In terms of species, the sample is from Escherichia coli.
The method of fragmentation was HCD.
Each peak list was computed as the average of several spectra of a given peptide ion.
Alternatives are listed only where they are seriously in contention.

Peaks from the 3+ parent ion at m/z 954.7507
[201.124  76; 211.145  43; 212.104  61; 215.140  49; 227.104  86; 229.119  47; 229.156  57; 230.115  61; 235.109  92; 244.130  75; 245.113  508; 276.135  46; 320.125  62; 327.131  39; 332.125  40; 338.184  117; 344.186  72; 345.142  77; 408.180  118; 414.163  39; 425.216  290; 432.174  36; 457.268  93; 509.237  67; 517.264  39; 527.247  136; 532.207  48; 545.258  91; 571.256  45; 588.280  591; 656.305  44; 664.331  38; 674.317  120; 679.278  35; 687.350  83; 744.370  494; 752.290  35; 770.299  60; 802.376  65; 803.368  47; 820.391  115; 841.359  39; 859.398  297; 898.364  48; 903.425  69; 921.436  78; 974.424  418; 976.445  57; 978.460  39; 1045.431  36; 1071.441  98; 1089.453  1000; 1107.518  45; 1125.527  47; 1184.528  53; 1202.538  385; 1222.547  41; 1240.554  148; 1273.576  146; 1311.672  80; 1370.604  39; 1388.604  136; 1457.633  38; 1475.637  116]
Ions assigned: internal-SL (201.12); b3-H2O (212.10); internal-LD (229.12); b3 (230.12); internal-FS (235.11); internal-FQ (276.14); internal-GFD (320.13); b4-H2O (327.13); y2 (338.18); b4 (345.14); b5-H2O (414.16); y3 (425.22); b5 (432.17); a6 (517.26); b6-H2O (527.25); b6 (545.26); y4-NH3 (571.26); y4 (588.28); b7-H2O (674.32); y5 (687.35); y6 (744.37); b8-H2O (802.38); b8-NH3 (803.37); b8 (820.39); y7 (859.40); b9-H2O (903.43); b9 (921.44); y8 (974.42); b10 (978.46); y9-H2O (1071.44); y9 (1089.45); b11-H2O (1107.52); b11 (1125.53); y10-H2O (1184.53); y10 (1202.54); b12-H2O (1222.55); b12 (1240.55); y11 (1273.58); b13-NH3 (1370.60); y12 (1388.60); b14-NH3 (1457.63); y13 (1475.64)
Likeliest peptide: AGTDSLFQTGFDFSDALDDDGVYSYR
Match probability: 0.99
PTMs: none | Share of listed intensity explained: 78% | Bonds covered: 21 of 25 | Order taken from the database: A1-T3, F7-Q8, Y25-R26